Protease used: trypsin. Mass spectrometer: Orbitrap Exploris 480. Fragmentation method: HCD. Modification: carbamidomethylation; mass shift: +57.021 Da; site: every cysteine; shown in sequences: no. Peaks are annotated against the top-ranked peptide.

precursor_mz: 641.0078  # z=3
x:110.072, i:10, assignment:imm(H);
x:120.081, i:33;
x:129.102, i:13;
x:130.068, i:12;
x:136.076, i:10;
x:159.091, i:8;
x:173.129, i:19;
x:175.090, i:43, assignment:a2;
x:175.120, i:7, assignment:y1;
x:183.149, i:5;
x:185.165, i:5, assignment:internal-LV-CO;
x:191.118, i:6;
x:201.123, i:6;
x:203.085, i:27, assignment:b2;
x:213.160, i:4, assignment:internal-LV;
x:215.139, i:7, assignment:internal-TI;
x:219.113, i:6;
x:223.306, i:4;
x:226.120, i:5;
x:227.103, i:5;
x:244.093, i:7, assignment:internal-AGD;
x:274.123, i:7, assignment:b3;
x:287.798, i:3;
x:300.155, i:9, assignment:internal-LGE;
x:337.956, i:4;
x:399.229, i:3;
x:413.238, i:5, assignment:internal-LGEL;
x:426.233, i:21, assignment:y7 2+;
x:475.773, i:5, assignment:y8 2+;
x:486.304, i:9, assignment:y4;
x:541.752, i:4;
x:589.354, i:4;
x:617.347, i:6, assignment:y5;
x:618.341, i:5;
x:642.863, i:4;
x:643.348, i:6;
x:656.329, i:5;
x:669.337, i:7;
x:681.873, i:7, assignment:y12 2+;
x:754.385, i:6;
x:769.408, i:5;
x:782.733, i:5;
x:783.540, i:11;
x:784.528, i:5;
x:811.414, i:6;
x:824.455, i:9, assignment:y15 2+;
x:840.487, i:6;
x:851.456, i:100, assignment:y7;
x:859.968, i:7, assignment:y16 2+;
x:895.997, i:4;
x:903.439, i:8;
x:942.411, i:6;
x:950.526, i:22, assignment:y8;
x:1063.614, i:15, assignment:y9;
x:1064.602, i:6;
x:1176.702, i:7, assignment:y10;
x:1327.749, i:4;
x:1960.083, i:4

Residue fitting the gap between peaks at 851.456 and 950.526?
The two peaks differ by 99.070; this matches valine (V), residue mass 99.068.

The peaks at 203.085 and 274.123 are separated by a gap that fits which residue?
The residue matching the gap of 71.038 is alanine (A), residue mass 71.037.

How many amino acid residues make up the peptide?
Residues: 18.

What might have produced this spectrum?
{"MAAGDLGELLVPHMPTIR": "99%"}

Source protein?
Ubiquitin carboxyl-terminal hydrolase 13 (Usp13, Q5BKP2), residues 17 to 34.

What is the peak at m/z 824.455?
The peak at m/z 824.455 is the ion y15 2+, which here means the last 15 residues (GDLGELLVPHMPTIR), charge 2+.